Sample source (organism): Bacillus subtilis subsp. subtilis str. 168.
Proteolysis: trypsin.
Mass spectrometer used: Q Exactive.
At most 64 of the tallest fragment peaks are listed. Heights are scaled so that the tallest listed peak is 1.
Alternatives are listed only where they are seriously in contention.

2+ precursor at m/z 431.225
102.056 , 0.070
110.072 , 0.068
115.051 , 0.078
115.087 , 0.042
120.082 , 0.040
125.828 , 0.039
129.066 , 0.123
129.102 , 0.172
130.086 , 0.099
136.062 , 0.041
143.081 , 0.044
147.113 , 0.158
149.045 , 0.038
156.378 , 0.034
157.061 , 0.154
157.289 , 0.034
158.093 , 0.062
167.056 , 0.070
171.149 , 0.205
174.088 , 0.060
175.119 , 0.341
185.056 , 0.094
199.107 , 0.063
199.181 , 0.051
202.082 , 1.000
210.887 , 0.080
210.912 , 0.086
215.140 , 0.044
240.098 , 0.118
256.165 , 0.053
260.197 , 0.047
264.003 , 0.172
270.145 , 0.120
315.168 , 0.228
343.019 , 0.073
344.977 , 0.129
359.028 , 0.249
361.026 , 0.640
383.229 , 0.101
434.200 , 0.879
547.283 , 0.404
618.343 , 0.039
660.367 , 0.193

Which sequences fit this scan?
* SNLIGSDR | high

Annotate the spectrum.
202.082 is b2 | 434.200 is y4 | 547.283 is y5 | 175.119 is y1 | 315.168 is b3 | 660.367 is y6 | 185.056 is b2-NH3 | 158.093 is y1-NH3 | 174.088 is a2

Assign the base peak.
m/z 202.082 is assigned as b2, that is, the first 2 residues (SN), charge 1+.

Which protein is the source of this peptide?
Uncharacterized oxidoreductase YuxG (yuxG, P40747), residues 25 to 32.

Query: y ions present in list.
y1, y4, y5 and y6.

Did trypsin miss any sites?
None were missed.